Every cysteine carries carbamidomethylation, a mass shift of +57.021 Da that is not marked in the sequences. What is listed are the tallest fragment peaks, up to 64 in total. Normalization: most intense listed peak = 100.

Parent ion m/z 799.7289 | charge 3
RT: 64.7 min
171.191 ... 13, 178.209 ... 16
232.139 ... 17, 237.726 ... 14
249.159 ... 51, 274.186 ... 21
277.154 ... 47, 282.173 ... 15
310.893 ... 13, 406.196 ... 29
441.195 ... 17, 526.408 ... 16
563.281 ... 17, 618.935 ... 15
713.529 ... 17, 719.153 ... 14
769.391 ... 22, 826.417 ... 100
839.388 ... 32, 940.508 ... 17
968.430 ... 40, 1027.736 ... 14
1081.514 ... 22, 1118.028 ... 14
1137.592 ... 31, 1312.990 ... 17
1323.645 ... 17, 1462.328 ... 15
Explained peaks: 232.139 y2, 249.159 a2, 277.154 b2, 441.195 internal PEVD, 769.391 y6, 826.417 y7, 1137.592 y10
First choice: YLNPEVDLGGSDPTIGFNYLGR
ID confidence: tentative
Measured neutral mass: 2396.165 Da
Probable co-eluting peptide: IYELLEEFSSDVR (2+, m/z 800.40): 274.186 y2, 406.196 b3, 839.388 y7, 968.430 y8, 1081.514 y9, 1323.645 y11

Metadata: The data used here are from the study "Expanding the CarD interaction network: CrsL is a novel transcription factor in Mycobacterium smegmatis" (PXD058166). organism=Mycolicibacterium smegmatis. Conditions of this sample: material: cells; genotype: CarD-FLAG; treatment: anhydrotetracycline induction; dose: 1 ng/mL anhydrotetracycline; time: exponential phase (6 h); medium: Middlebrook 7H9 with 0.2% glycerol and 0.05% Tween 80; extract: anti-FLAG immunoprecipitation eluate. Protease used: trypsin. Instrument: Orbitrap Fusion Lumos; fragmentation: HCD.